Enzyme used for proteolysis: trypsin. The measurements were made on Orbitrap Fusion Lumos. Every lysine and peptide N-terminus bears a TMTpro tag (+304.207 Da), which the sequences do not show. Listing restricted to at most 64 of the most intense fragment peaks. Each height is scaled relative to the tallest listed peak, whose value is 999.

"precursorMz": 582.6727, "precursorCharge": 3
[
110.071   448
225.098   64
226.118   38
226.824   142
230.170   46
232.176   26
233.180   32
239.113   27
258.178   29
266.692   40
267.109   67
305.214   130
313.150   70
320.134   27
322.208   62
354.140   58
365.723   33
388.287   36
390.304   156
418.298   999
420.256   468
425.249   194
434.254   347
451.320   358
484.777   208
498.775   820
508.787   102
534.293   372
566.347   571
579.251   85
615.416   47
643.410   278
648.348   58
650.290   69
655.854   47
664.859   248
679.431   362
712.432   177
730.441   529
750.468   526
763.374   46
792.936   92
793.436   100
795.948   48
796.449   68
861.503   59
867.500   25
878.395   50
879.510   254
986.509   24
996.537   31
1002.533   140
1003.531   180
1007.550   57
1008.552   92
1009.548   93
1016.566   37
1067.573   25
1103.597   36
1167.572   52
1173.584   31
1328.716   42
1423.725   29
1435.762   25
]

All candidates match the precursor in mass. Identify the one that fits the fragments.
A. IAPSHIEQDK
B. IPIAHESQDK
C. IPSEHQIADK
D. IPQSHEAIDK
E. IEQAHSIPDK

Candidate D. b and y ions matched to peaks: 6 for A, 6 for B, 9 for C, 20 for D and 6 for E.

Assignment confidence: 99%
Fragment ions: 451.32 is y(1)+, 566.35 is y(2)+, 679.43 is y(3)+, 750.47 is y(4)+, 879.51 is y(5)+, 1016.57 is y(6)+, 508.79 is y(6)++, 1103.60 is y(7)+, 1328.72 is y(9)+, 664.86 is y(9)++, 418.30 is b(1)+, 643.41 is b(3)+, 730.44 is b(4)+, 867.50 is b(5)+, 434.25 is b(5)++, 996.54 is b(6)+, 498.78 is b(6)++, 1067.57 is b(7)+, 534.29 is b(7)++, 648.35 is b(9)++, 861.50 is y(5)-H2O+, 655.85 is y(9)-H2O++, 712.43 is b(4)-H2O+, 425.25 is b(5)-H2O++, 390.30 is a(1)+, 615.42 is a(3)+, 225.10 is internal SH, 226.12 is internal PQ, 239.11 is internal HE-CO, 267.11 is internal HE, 313.15 is internal PQS, 354.14 is internal SHE, 579.25 is internal PQSHE, 650.29 is internal PQSHEA, 110.07 is imm. H, 305.21 is cleaved tag